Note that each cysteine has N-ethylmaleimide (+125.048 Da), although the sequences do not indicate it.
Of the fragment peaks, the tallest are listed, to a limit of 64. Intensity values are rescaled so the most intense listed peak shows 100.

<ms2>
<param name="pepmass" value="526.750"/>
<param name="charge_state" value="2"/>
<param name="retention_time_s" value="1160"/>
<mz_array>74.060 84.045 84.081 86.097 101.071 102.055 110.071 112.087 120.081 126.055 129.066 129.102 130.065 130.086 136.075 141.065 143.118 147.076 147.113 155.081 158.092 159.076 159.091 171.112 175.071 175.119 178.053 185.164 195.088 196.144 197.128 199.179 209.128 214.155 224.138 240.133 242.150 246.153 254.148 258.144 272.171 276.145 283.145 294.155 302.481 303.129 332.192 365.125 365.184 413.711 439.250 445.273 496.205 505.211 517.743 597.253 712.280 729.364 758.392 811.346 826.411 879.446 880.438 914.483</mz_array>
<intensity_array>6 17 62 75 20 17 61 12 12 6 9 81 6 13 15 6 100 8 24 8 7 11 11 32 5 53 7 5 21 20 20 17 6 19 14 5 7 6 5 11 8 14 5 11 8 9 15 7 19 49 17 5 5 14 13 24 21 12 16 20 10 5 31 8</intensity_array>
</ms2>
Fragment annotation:
y1 +R: 175.119
y4 +GCH: 597.253
y5 +D: 712.280
y6 +V: 811.346
b2 +QL: 242.150
y1-NH3: 158.092
b2-H2O: 224.138
a1: 101.071
a2: 214.155
prec-H2O++: 517.743
imm(Q-NH3): 84.045
imm(L/I): 86.097
imm(H): 110.071
imm(R-NH3): 112.087
First choice: QLVDGCHR [0.99]
Modifications: only the fixed ones; Chemical formula: C43H69N15O14S; Calculated monoisotopic mass: 1051.4869 Da; Explained intensity: 31%; Protein's organism: Rattus norvegicus; Precursor neutral mass: 1051.485 Da

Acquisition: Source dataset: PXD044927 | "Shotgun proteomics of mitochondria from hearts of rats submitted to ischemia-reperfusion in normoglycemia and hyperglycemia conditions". The material is from Rattus norvegicus. Recorded for this sample: material: cardiac mitochondria; treatment: ex vivo ischemia-reperfusion; medium: hyperglycemic Krebs-Henseleit buffer. The proteins had been digested by trypsin. These spectra were measured on Q Exactive HF.